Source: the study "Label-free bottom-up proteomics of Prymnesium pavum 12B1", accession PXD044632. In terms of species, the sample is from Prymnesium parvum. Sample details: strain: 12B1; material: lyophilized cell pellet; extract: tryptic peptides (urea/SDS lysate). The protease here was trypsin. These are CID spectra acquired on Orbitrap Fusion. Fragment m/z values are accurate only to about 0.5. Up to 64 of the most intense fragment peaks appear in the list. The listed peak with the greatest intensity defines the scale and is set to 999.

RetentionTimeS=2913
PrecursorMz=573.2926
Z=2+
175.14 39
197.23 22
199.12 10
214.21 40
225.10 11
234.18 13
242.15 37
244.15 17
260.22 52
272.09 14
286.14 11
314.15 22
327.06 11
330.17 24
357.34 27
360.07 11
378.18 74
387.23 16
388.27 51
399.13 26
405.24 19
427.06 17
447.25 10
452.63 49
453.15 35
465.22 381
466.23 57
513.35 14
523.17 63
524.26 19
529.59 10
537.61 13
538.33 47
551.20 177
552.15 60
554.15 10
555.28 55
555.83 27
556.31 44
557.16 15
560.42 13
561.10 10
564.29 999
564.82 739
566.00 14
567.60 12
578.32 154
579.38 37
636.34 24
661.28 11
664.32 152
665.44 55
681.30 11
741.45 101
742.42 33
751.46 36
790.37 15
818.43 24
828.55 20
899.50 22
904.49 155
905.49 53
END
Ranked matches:
* QIYYISGSSK (99%)
Mods: none
Formula: C52H80N12O17
Calculated monoisotopic mass: 1144.5764 Da
Backbone bonds with an ion: 5 of 9
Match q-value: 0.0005
Taxon: Prymnesium parvum
Precursor neutral mass: 1144.571 Da
Residues the ladder does not order: Q1-I2, G7-K10
Ions assigned:
214.21	a2
242.15	b2
378.18	y4
388.27	b3-NH3
465.22	y5
466.23	y5 isotope
551.20	b4-NH3
552.15	b4-NH3 isotope
564.29	precursor-H2O++
578.32	y6
579.38	y6 isotope
664.32	b5-NH3
665.44	b5-NH3 isotope
741.45	y7
742.42	y7 isotope
751.46	b6-NH3
904.49	y8
905.49	y8 isotope